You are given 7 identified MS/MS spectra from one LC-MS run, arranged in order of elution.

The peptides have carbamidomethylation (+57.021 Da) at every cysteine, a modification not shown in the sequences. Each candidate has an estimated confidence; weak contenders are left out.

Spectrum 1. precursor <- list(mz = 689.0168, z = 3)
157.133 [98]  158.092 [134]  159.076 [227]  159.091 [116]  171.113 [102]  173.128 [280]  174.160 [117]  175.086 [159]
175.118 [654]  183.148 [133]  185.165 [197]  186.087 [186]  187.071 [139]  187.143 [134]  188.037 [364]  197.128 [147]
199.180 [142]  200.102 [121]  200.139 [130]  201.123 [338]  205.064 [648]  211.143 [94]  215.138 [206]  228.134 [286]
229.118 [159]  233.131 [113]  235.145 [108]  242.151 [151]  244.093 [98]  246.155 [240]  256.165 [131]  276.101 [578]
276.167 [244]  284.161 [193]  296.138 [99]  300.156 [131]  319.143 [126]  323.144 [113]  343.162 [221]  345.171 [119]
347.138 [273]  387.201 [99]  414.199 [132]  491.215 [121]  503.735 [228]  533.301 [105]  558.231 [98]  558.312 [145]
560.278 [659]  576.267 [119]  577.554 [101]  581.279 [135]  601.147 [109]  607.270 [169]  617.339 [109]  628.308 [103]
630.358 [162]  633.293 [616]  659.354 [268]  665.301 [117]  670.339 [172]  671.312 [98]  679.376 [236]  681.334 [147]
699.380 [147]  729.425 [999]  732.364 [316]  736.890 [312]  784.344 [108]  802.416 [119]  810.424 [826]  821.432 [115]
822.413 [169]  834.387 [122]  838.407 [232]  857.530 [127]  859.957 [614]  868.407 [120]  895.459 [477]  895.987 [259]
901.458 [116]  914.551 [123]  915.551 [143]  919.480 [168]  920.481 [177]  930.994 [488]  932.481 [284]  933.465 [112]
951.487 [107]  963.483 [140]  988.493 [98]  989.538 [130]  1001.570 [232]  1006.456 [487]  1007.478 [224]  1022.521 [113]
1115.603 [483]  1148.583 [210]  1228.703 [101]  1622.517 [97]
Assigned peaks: y1 (175.118); y5 (533.301); y7 (729.425); y8 (857.530); y9 (914.551); y10 (1001.570); y11 (1115.603); y11^2 (558.312); y12 (1228.703); y13^2 (679.376); y14^2 (736.890); y15^2 (810.424); y16^2 (859.957); y18^2 (930.994); b2 (205.064); b3 (276.101); b4 (347.138); y1-NH3 (158.092); a4 (319.143); AAV internal (242.151); NSGK internal (387.201); VFDE internal (491.215); y9 13C (915.551)
Proposed peptide: GM[Oxidation]AAVFDEINSGKPVTSGLR (confidence 99%)
PTMs: oxidation on M2 | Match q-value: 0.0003 | Precursor neutral mass: 2064.029 Da

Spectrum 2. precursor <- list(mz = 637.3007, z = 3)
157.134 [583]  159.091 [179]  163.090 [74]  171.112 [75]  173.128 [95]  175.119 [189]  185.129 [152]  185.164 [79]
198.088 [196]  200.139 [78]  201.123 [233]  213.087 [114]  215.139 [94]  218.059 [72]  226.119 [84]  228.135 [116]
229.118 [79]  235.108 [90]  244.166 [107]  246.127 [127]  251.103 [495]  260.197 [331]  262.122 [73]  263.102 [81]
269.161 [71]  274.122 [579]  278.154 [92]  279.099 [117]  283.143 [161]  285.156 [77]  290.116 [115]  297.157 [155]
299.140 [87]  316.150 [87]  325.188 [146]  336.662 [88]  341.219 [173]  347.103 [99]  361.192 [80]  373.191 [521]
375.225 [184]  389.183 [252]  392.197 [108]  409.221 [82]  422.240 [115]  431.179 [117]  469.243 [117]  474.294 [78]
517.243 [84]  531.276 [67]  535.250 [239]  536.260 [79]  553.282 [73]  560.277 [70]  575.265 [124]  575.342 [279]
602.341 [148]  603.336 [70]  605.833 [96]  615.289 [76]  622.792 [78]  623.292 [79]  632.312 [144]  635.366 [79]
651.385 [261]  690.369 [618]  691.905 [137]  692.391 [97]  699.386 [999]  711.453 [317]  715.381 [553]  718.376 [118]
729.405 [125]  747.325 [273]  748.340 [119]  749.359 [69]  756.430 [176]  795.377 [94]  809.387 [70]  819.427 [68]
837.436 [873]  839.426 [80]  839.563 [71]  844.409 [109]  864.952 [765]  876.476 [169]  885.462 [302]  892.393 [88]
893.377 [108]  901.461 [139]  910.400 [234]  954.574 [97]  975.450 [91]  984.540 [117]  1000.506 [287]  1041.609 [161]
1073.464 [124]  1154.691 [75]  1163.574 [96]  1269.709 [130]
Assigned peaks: y2 (260.197); y3 (375.225); y4 (474.294); y5 (575.342); y6 (690.369); y7 (837.436); y8 (1000.506); y9 (1163.574); b2 (279.099); b4 (535.250); b5 (632.312); b6 (747.325); b7 (910.400); b8 (1073.464); y7-H2O (819.427); b3-H2O (389.183); b4-H2O (517.243); b5-NH3 (615.289); b7-H2O (892.393); b7-NH3 (893.377); a2 (251.103); DTV internal (316.150); DTVD internal (431.179); KQPD internal (469.243)
Proposed peptide: DYKQPDYYFDTVDLK (confidence 99%)
PTMs: none | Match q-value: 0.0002 | Precursor neutral mass: 1908.880 Da

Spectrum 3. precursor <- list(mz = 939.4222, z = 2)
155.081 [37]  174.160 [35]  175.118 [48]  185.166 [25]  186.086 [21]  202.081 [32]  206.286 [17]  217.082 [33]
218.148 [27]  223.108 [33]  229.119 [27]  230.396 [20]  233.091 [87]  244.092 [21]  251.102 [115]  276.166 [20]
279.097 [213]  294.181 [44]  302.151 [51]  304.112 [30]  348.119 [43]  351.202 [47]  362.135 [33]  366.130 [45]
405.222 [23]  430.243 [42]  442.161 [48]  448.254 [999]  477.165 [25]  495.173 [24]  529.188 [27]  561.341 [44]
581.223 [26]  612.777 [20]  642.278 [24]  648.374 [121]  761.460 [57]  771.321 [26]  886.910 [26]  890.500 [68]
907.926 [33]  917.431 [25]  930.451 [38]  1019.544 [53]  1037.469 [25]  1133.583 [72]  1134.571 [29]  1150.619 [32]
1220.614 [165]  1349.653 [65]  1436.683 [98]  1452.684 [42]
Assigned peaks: y2 (294.181); y3 (351.202); y4 (448.254); y5 (561.341); y6 (648.374); y7 (761.460); y8 (890.500); y9 (1019.544); y10 (1133.583); y11 (1220.614); y12 (1349.653); y13 (1436.683); b2 (279.097); b3 (442.161); b4 (529.188); y4-H2O (430.243); a2 (251.102); PG internal (155.081); SN internal (202.081); SE internal (217.082); NE internal (244.092); PGF internal (302.151); SES internal (304.112); DYS-H2O internal (348.119); DYS internal (366.130); DYSE internal (495.173)
Proposed peptide: YDYSESNEELSIPGFK (confidence 99%)
PTMs: none | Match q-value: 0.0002 | Precursor neutral mass: 1876.830 Da

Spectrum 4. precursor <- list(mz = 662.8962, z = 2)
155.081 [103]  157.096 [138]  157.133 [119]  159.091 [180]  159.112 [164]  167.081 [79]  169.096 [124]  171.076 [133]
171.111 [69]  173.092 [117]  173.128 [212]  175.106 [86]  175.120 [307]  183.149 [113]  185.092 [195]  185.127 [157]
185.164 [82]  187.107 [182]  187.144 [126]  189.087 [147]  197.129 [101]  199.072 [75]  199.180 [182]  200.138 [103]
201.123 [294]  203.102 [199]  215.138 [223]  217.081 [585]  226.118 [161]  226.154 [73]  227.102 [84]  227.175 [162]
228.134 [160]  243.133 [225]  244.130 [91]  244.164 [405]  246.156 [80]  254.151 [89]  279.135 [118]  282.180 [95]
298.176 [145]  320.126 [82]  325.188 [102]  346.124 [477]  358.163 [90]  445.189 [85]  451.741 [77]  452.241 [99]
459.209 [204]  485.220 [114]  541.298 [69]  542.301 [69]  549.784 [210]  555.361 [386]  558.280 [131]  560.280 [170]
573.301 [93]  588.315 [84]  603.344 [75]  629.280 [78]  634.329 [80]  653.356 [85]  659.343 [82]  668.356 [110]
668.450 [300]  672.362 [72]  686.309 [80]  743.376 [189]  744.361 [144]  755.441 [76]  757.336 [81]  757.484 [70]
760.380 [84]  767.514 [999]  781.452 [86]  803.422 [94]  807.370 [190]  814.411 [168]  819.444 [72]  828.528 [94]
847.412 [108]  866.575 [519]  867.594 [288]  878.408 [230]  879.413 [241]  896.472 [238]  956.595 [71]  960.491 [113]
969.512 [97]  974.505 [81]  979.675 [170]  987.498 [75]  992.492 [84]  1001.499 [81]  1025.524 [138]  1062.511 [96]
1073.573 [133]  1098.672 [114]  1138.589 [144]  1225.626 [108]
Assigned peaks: y1 (175.120); y2 (246.156); y5 (555.361); y6 (668.450); y7 (767.514); y8 (866.575); y9 (979.675); b2 (217.081); b3 (346.124); b4 (459.209); b5 (558.280); b2-H2O (199.072); a2 (189.087)
Proposed peptide: SEELVVLPLVAR (confidence 99%)
PTMs: none | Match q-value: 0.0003 | Precursor neutral mass: 1323.778 Da

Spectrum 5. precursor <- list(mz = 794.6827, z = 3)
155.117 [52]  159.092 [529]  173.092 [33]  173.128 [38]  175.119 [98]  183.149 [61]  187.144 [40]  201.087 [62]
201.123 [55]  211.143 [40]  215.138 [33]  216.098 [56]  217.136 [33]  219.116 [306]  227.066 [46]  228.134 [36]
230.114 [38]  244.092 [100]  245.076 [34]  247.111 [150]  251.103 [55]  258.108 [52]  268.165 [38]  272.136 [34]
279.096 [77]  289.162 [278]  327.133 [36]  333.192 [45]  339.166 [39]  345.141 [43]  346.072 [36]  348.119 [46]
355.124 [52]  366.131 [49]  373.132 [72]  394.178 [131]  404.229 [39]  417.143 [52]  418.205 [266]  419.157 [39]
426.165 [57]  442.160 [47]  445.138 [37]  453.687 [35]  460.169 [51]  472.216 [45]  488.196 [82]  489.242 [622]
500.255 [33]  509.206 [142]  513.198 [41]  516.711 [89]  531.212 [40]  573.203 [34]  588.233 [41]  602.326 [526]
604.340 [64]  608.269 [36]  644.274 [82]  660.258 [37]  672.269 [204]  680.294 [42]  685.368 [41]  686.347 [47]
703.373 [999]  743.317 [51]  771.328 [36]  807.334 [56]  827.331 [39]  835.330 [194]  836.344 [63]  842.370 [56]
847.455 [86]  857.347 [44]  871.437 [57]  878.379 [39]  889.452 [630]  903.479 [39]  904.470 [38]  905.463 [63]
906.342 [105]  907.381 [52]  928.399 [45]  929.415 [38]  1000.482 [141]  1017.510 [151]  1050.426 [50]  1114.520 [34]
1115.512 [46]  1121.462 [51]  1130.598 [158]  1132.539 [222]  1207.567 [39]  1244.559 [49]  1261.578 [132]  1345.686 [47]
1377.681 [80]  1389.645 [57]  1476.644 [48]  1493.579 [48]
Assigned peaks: y1 (175.119); y2 (289.162); y3 (418.205); y4 (489.242); y5 (602.326); y6 (703.373); y7 (889.452); y8 (1017.510); y9 (1132.539); y10 (1261.578); y12 (1389.645); b2 (247.111); b3 (394.178); b4 (509.206); b5 (672.269); b6 (835.330); b9 (1050.426); b10 (1121.462); b13 (1493.579); y2-NH3 (272.136); y4-NH3 (472.216); y6-H2O (685.368); y6-NH3 (686.347); y7-H2O (871.437); y8-NH3 (1000.482); y8-H2O^2 (500.255); y9-H2O (1114.520); y9-NH3 (1115.512); y10-NH3 (1244.559); b5-CH4SO (608.269); b7-CH4SO (842.370); a2 (219.116); a5 (644.274); a6 (807.334); AE-CO internal (173.092); TL-CO internal (187.144); AE internal (201.087); TL internal (215.138); ASG internal (216.098); ED-H2O internal (227.066); DQ internal (244.092); ED internal (245.076); DY-CO internal (251.103); GAE internal (258.108); DY internal (279.096); YY internal (327.133); SGAE internal (345.141); EDQ-H2O internal (355.124); EDQ internal (373.132); FDY internal (426.165); DYY internal (442.160); DYYA internal (513.198); W immonium (159.092)
Proposed peptide: M[Oxidation]VFDYYASGAEDQWTLAENR (confidence 99%)
PTMs: oxidation on M1 | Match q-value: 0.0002 | Precursor neutral mass: 2381.026 Da

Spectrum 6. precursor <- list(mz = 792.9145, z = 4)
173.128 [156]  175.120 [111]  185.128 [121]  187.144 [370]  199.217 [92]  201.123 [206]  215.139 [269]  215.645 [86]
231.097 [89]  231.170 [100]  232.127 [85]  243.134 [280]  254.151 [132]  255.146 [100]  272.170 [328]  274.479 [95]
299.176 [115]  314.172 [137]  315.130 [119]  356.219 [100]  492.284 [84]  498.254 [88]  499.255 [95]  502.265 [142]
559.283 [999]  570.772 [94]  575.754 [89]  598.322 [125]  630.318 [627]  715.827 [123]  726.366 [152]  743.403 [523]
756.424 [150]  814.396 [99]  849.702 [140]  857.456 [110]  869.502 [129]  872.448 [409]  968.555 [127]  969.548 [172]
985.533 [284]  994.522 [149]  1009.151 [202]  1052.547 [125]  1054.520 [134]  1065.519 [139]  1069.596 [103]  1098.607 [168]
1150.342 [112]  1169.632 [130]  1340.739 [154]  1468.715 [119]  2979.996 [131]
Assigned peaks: y1 (175.120); y2 (272.170); y4 (502.265); y5 (559.283); y6 (630.318); y8 (872.448); y9 (985.533); y10 (1098.607); y12 (1340.739); b2 (215.139); b7 (743.403); y2-NH3 (255.146); b5-H2O (498.254); b7-NH3 (726.366); a2 (187.144); AL internal (185.128); TE internal (231.097); LE internal (243.134); EAL internal (314.172); GQE internal (315.130); LEL internal (356.219)
Proposed peptide: TLTEALNSGQEATAQEALELLIELAGTEPR (confidence 90%)
PTMs: none | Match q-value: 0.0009 | Precursor neutral mass: 3167.629 Da

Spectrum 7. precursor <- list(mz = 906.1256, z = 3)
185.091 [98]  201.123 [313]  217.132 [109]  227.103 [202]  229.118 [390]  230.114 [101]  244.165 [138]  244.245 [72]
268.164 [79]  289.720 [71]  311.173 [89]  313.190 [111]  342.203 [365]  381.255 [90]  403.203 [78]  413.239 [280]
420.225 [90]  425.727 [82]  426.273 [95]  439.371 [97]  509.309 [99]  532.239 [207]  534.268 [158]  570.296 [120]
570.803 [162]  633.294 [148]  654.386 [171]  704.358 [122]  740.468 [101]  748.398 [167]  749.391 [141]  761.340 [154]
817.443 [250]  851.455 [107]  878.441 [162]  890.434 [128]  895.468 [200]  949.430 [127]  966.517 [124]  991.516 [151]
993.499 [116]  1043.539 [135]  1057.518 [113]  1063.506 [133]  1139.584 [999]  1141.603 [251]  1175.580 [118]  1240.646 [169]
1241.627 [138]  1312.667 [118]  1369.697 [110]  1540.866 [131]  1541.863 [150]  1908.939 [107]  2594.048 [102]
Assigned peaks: y3 (420.225); y4 (534.268); y6 (748.398); y7 (895.468); y9 (1139.584); y9^2 (570.296); y10 (1240.646); b2 (229.118); b3 (342.203); b4 (413.239); b6 (654.386); b7 (817.443); y3-NH3 (403.203); y7-NH3 (878.441); a2 (201.123); PS internal (185.091); GAT internal (230.114); LAQ internal (313.190); LLAQ internal (426.273); PSFAE internal (532.239)
Proposed peptide: DLLAQLYPSFAEGATPFFTLNWSK (confidence 90%)
PTMs: none | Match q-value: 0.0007 | Precursor neutral mass: 2715.355 Da

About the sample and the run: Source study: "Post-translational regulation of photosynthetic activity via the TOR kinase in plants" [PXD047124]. This one is from Nicotiana benthamiana. Recorded for this sample: material: leaf; treatment: biotin labelling; time: 2 h; extract: streptavidin enrichment of biotinylated proteins. The sample was digested using trypsin. MS instrument: Q Exactive | fragmentation: HCD.